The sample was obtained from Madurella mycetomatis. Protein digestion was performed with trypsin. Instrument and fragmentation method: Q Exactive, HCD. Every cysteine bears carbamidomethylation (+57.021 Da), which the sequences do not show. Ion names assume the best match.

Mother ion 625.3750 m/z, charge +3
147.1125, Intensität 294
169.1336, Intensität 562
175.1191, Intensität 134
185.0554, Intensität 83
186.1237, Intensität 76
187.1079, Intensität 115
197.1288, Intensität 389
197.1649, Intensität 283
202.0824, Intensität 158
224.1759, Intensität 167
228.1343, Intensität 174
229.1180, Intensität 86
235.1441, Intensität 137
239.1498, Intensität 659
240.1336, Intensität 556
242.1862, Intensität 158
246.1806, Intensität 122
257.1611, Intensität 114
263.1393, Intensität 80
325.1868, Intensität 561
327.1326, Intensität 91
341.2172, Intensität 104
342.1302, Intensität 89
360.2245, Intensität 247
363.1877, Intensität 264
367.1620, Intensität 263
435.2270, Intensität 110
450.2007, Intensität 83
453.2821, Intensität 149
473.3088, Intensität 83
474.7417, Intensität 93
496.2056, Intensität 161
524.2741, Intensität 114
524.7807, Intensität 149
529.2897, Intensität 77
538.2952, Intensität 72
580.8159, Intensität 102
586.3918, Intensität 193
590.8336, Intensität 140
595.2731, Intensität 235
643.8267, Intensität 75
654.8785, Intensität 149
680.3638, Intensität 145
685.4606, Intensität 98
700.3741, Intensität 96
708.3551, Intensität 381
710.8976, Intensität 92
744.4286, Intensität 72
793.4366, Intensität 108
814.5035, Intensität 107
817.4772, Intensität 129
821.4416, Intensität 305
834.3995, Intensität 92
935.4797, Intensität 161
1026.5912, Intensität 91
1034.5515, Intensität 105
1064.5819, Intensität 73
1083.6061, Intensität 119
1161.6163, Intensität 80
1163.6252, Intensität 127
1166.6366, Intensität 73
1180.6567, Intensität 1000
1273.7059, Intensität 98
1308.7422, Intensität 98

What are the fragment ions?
[(147.1125, "y(1)"), (224.1759, "b(2)-H2O"), (242.1862, "b(2)"), (246.1806, "y(2)"), (325.1868, "int PVQ"), (341.2172, "int LIN"), (342.1302, "int PDE"), (360.2245, "y(3)"), (367.1620, "int PGPD"), (453.2821, "int PVQK"), (473.3088, "y(4)"), (496.2056, "int PGPDE"), (586.3918, "y(5)"), (590.8336, "y(11)++"), (595.2731, "int PGPDEV"), (654.8785, "y(12)++"), (685.4606, "y(6)"), (814.5035, "y(7)"), (1026.5912, "y(9)"), (1083.6061, "y(10)"), (1163.6252, "y(11)-NH3"), (1180.6567, "y(11)"), (1308.7422, "y(12)")]

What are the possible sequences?
KIPVQKPGPDEVLINVK
Confidence in the match: confident, 99%
Alternative assignments: none close

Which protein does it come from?
alcohol dehydrogenase (MMYC01_200737, A0A175WGF1), residues 26 to 42.

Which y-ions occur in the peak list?
y1, y2, y3, y4, y5, y6, y7, y9, y10, y11 and y12.

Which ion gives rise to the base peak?
m/z 1180.6567 represents y(11), namely the last 11 residues (PGPDEVLINVK), charge 1+.

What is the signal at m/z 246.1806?
The ion at m/z 246.1806 is y(2), corresponding to the last 2 residues (VK), charge 1+.